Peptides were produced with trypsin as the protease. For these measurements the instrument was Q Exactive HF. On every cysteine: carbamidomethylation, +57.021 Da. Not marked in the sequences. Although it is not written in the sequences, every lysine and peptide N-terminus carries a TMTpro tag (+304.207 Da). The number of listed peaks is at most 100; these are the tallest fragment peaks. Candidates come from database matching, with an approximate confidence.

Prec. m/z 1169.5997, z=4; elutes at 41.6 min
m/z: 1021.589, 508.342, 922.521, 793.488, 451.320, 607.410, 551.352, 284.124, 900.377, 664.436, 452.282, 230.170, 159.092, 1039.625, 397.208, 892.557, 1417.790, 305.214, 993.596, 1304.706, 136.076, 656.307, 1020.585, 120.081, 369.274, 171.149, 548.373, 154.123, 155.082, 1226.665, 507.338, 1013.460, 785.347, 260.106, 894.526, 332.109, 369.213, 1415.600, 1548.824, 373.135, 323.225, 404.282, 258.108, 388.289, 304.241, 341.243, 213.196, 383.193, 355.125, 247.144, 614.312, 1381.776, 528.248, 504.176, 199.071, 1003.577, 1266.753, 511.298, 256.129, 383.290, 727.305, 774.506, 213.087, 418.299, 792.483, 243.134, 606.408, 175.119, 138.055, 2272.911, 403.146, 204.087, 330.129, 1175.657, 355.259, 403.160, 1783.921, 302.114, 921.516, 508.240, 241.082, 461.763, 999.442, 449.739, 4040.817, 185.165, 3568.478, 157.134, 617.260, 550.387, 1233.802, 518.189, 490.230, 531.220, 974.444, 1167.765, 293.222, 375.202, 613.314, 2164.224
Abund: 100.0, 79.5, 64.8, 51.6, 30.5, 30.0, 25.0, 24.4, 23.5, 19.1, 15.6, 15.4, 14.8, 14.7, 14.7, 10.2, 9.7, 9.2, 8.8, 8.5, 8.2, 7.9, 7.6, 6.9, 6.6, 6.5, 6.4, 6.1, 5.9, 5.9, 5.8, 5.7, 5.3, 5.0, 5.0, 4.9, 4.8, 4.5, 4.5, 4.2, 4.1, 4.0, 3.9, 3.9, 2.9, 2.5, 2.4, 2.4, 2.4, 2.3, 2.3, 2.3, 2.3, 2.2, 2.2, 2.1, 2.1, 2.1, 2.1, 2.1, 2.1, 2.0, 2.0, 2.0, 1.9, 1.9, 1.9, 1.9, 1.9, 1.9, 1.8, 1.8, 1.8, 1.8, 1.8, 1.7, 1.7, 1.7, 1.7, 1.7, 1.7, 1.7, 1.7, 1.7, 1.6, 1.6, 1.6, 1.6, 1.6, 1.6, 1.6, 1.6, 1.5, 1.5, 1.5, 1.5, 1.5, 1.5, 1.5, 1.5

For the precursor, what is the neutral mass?
4674.370 Da, calculated as (m/z − 1.00728) × 4.

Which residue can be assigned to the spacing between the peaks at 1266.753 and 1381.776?
Observed difference: 115.023. Matching residue: aspartate (D). Residue mass: 115.027.

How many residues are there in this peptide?
It contains 35 residues.

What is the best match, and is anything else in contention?
FVIEEVPGELMQEDLATDDVMLLDTWDQVFVWVGK
Assignment confidence: very high

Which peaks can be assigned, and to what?
imm F (120.081), internal PG (155.082), imm W (159.092), internal IE (243.134), internal VF (247.144), internal QE (258.108), internal MQ (260.106), internal PGE (284.124), internal WD (302.114), tag ion (305.214), internal DDV (330.129), internal TDD (332.109), internal QED-18 (355.125), internal QED (373.135), internal QVF (375.202), internal EVPG (383.193), internal PGEL (397.208), internal ATDD (403.146), internal DTW (403.160), y1 (451.320), b1 (452.282), internal DQVF (490.230), internal MQED (504.176), y2 (508.342), internal DTWD (518.189), internal PGELM (528.248), internal TWDQ (531.220), b2 (551.352), y3 (607.410), internal PGELMQ (656.307), b3 (664.436), y5 (892.557), a5 (894.526), b5 (922.521), a6 (993.596), b6-18 (1003.577), b6 (1021.589), y6 (1039.625), b8 (1175.657), y8 (1266.753), b9 (1304.706), y9 (1381.776), b10 (1417.790), b11 (1548.824), y12 (1783.921)

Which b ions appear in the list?
b1, b2, b3, b5, b6, b8, b9, b10 and b11.

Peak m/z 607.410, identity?
m/z 607.410, ion y3, the last 3 residues (VGK), charge 1+.